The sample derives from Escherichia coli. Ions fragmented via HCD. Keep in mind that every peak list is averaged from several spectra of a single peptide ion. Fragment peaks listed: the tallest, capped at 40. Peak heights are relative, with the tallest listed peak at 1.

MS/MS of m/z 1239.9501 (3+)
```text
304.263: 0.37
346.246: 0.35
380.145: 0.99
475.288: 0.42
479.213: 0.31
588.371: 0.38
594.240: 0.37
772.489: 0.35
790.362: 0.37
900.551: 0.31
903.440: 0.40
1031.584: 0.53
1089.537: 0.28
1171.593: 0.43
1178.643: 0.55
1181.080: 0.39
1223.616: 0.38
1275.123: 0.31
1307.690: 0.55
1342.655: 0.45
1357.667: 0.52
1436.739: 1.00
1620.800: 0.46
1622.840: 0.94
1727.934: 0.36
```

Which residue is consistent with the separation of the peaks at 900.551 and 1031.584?
Delta = 131.033; match: methionine (M) (residue mass 131.040).

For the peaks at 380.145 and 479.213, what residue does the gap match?
That is a gap of 99.068, so it matches valine (V) (residue mass 99.068).

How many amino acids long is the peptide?
Number of residues: 32.

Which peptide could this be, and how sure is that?
TDYVDLTLIHWPSPNDEVSVEEFMQALLEAKK (almost certain, 99%)

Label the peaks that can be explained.
  346.246 y3+
  475.288 y4+
  588.371 y5+
  772.489 y7+
  900.551 y8+
  1031.584 y9+
  1178.643 y10+
  1307.690 y11+
  1436.739 y12+
  1622.840 y14+
  1181.080 y21++
  1342.655 y23++
  380.145 b3+
  479.213 b4+
  594.240 b5+
  1171.593 b10+
  1357.667 b11+
  790.362 b7-H2O+
  903.440 b8-H2O+
  1620.800 b14-H2O+

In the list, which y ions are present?
y3, y4, y5, y7, y8, y9, y10, y11, y12, y14, y21 and y23.

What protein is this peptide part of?
Methylglyoxal reductase DkgB (dkgB, P30863), residues 88 to 119.